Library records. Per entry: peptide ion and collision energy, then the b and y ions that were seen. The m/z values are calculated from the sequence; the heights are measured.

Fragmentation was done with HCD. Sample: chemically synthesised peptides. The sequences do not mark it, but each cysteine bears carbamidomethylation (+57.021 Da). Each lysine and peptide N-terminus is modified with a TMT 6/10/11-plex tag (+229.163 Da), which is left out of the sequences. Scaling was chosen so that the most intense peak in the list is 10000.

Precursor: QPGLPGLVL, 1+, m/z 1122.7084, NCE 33
358.229;9102 "b(1)"
455.282;400 "b(2)"
498.329;3899 "y(5)"
512.303;3301 "b(3)"
611.413;300 "y(6)"
625.387;10000 "b(4)"
722.440;200 "b(5)"
765.487;3701 "y(8)"
779.461;800 "b(6)"
892.545;1801 "b(7)"
991.614;1300 "b(8)"

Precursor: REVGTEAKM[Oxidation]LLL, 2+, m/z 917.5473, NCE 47
358.270;900 "y(3)"
386.271;10000 "b(1)"
515.314;5698 "b(2)"
614.382;1600 "b(3)"
665.398;9199 "b(8)(2+)"
671.404;1200 "b(4)"
772.451;1600 "b(5)"
901.494;6299 "b(6)"
972.531;5400 "b(7)"

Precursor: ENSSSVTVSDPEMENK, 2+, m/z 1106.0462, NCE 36
359.213;800 "b(1)"
376.276;1200 "y(1)"
473.256;700 "b(2)"
490.319;1600 "y(2)"
560.288;600 "b(3)"
619.361;1200 "y(3)"
647.320;1000 "b(4)"
734.352;2100 "b(5)"
750.402;1500 "y(4)"
833.420;2000 "b(6)"
934.468;2200 "b(7)"
976.497;10000 "y(6)"
1033.536;1300 "b(8)"
1091.524;500 "y(7)"
1120.568;700 "b(9)"
1178.556;1500 "y(8)"
1235.595;5698 "b(10)"
1277.625;500 "y(9)"
1378.672;1400 "y(10)"
1461.691;300 "b(12)"
1477.741;300 "y(11)"

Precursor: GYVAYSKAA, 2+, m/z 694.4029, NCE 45
287.192;7100 "b(1)"
450.255;10000 "b(2)"
518.350;1400 "y(3)"
549.323;7100 "b(3)"
605.382;2000 "y(4)"
614.361;300 "b(7)(2+)"
620.361;6099 "b(4)"
768.445;1200 "y(5)"
783.424;1600 "b(5)"
839.482;900 "y(6)"
870.456;800 "b(6)"
938.551;200 "y(7)"

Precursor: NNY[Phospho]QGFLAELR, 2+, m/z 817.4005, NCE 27
175.119;4500 "y(1)"
288.203;10000 "y(2)"
344.213;1899 "b(1)"
417.246;1500 "y(3)"
458.256;800 "b(2)"
488.283;2100 "y(4)"
601.367;1300 "y(5)"
701.286;600 "b(3)"
748.435;600 "y(6)"
829.344;900 "b(4)"
886.366;800 "b(5)"
933.515;400 "y(8)"
1033.434;1300 "b(6)"
1146.518;1400 "b(7)"
1217.555;1200 "b(8)"
1346.598;3101 "b(9)"
1459.682;1100 "b(10)"

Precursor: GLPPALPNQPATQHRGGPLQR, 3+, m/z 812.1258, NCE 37
175.119;5801 "y(1)"
287.192;10000 "b(1)"
303.178;400 "y(2)"
400.276;9800 "b(2)"
497.328;900 "b(3)"
513.314;500 "y(4)"
570.336;600 "y(5)"
575.315;300 "y(10)(2+)"
627.357;2200 "y(6)"
659.360;1200 "y(12)(2+)"
665.418;4099 "b(5)"
778.502;2000 "b(6)"
780.411;1000 "y(14)(2+)"
828.938;2000 "y(15)(2+)"
885.480;500 "y(16)(2+)"
920.998;400 "y(17)(2+)"
969.524;1200 "y(18)(2+)"
1010.058;600 "b(18)(2+)"
1018.051;1700 "y(19)(2+)"

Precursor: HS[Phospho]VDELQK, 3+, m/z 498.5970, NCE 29
252.671;900 "y(2)(2+)"
267.617;300 "b(2)(2+)"
309.213;1000 "y(3)(2+)"
317.152;200 "b(3)(2+)"
367.229;500 "b(1)"
374.665;4900 "b(4)(2+)"
376.276;6802 "y(1)"
439.186;7700 "b(5)(2+)"
495.728;1801 "b(6)(2+)"
504.334;10000 "y(2)"
534.227;300 "b(2)"
559.758;300 "b(7)(2+)"
617.418;2000 "y(3)"
746.461;500 "y(4)"
748.323;600 "b(4)"
861.488;300 "y(5)"
877.365;1899 "b(5)"
990.450;500 "b(6)"

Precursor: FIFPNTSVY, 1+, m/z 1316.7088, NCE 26
377.239;1300 "b(1)"
490.323;3701 "b(2)"
637.391;10000 "b(3)"
680.325;2000 "y(6)"
734.444;200 "b(4)"
827.393;1801 "y(7)"
848.487;1300 "b(5)"
940.477;200 "y(8)"
949.534;2000 "b(6)"
1036.567;2700 "b(7)"
1135.635;4700 "b(8)"

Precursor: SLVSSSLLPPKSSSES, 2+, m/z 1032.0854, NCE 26
317.202;300 "b(1)"
430.286;600 "b(2)"
529.355;1500 "b(3)"
616.387;600 "b(4)"
703.419;500 "b(5)"
784.495;800 "b(11)(2+)"
790.451;800 "b(6)"
828.011;500 "b(12)(2+)"
853.446;100 "y(6)"
871.527;400 "b(13)(2+)"
903.535;2200 "b(7)"
915.043;300 "b(14)(2+)"
950.499;600 "y(7)"
979.564;1400 "b(15)(2+)"
1016.619;8901 "b(8)"
1047.552;10000 "y(8)"
1113.672;100 "b(9)"
1160.636;900 "y(9)"
1273.720;200 "y(10)"
1360.752;200 "y(11)"
1447.784;100 "y(12)"
1534.816;200 "y(13)"

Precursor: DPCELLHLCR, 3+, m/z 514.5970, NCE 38
175.119;2200 "y(1)"
293.150;7300 "y(4)(2+)"
335.150;2400 "y(2)"
345.197;6299 "b(1)"
349.692;900 "y(5)(2+)"
406.234;300 "y(6)(2+)"
442.250;1700 "b(2)"
448.234;6802 "y(3)"
547.779;400 "b(7)(2+)"
550.771;300 "y(8)(2+)"
585.293;10000 "y(4)"
599.297;900 "y(9)(2+)"
602.281;3799 "b(3)"
698.377;4600 "y(5)"
731.323;8901 "b(4)"
811.461;1100 "y(6)"
844.407;3301 "b(5)"
940.503;500 "y(7)"
957.491;1100 "b(6)"
1100.534;200 "y(8)"

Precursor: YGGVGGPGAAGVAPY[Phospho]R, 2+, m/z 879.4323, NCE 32
175.119;4600 "y(1)"
393.234;9102 "b(1)"
418.149;500 "y(2)"
450.255;3799 "b(2)"
507.276;5098 "b(3)"
515.201;10000 "y(3)"
586.238;8301 "y(4)"
606.345;7900 "b(4)"
663.366;4700 "b(5)"
685.307;1400 "y(5)"
720.388;6201 "b(6)"
742.328;4500 "y(6)"
813.365;3701 "y(7)"
817.441;500 "b(7)"
874.462;2300 "b(8)"
884.403;1899 "y(8)"
941.424;1100 "y(9)"
945.499;3701 "b(9)"
1016.536;3401 "b(10)"
1038.477;4199 "y(10)"
1073.558;3000 "b(11)"
1095.498;2600 "y(11)"
1152.520;5801 "y(12)"
1172.626;5400 "b(12)"
1243.663;6899 "b(13)"
1251.588;1100 "y(13)"
1308.610;1801 "y(14)"
1365.631;4299 "y(15)"
1583.746;1100 "b(15)"

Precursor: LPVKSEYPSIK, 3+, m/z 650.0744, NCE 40
337.226;700 "y(4)(2+)"
343.254;10000 "b(1)"
376.276;5298 "y(1)"
440.307;600 "b(2)"
448.820;800 "b(4)(2+)"
489.360;1300 "y(2)"
492.336;600 "b(5)(2+)"
539.375;500 "b(3)"
556.858;3401 "b(6)(2+)"
576.392;1400 "y(3)"
638.389;1400 "b(7)(2+)"
673.445;5698 "y(4)"
686.916;100 "b(8)(2+)"
705.424;800 "y(8)(2+)"
730.432;600 "b(9)(2+)"
754.958;300 "y(9)(2+)"
786.974;100 "b(10)(2+)"
803.484;5200 "y(10)(2+)"
836.508;1300 "y(5)"
965.551;300 "y(6)"
1052.583;700 "y(7)"
1112.708;300 "b(6)"
1275.771;100 "b(7)"

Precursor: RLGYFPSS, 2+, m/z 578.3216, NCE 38
106.050;300 "y(1)"
193.082;1300 "y(2)"
290.135;10000 "y(3)"
360.224;2900 "b(4)(2+)"
386.271;1200 "b(1)"
433.758;5698 "b(5)(2+)"
437.203;1300 "y(4)"
482.284;5400 "b(6)(2+)"
499.355;300 "b(2)"
525.800;3799 "b(7)(2+)"
556.377;600 "b(3)"
719.440;3799 "b(4)"
866.509;4900 "b(5)"

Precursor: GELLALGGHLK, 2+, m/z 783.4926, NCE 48
287.192;1899 "b(1)"
376.276;4500 "y(1)"
416.234;10000 "b(2)"
489.360;2200 "y(2)"
529.318;6602 "b(3)"
626.419;700 "y(3)"
642.402;5601 "b(4)"
683.440;500 "y(4)"
713.440;3899 "b(5)"
740.462;1000 "y(5)"
826.524;800 "b(6)"
853.546;400 "y(6)"
883.545;1000 "b(7)"
924.583;400 "y(7)"
940.567;800 "b(8)"
1077.625;300 "b(9)"